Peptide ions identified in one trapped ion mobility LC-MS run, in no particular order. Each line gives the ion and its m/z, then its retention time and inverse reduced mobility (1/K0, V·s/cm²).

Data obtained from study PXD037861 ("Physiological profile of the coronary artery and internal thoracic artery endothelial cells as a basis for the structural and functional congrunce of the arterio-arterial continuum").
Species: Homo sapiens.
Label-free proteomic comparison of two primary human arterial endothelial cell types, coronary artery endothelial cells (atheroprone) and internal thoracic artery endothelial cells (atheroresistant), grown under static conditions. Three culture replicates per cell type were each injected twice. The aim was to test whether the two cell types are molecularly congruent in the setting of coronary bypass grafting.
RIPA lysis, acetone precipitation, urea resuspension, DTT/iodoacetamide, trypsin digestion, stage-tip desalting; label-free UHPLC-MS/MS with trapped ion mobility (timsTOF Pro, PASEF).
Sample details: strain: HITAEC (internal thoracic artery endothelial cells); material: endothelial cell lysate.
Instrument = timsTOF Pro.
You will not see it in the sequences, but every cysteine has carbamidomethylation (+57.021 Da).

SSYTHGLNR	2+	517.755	8.1	0.880
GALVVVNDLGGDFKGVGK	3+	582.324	29.3	0.879
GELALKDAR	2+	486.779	10.3	0.867
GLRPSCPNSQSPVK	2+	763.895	10.0	1.005
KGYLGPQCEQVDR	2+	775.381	11.9	1.039
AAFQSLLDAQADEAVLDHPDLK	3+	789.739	35.1	1.049
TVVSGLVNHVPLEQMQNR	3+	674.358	27.1	0.940
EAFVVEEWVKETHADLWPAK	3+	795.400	37.9	1.022
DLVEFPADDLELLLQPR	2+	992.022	38.9	1.181
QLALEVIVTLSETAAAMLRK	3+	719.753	47.4	1.023
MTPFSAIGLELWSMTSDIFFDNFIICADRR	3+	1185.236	47.8	1.230
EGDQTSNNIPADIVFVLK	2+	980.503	38.7	1.190
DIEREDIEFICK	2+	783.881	23.9	1.052
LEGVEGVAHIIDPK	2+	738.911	26.0	1.089
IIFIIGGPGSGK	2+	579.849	29.5	0.905
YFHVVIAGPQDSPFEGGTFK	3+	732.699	31.8	0.924
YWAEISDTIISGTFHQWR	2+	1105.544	38.9	1.272
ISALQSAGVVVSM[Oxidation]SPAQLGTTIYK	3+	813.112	33.7	1.013
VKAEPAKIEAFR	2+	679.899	13.1	0.982
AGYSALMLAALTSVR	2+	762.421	40.9	1.132
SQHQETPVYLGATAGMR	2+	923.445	19.3	1.128
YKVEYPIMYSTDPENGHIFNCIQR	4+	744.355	29.9	0.967
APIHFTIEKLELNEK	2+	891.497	26.2	1.215
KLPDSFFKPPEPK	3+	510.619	22.0	0.884
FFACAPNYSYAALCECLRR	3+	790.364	31.8	1.045
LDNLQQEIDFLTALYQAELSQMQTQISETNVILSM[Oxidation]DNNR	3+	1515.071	47.5	1.259
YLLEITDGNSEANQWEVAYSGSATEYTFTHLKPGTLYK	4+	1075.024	38.8	1.198
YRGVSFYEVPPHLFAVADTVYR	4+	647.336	36.0	0.936
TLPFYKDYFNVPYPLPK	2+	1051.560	37.3	1.258
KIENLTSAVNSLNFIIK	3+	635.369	36.3	0.960
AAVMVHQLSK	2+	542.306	11.0	0.908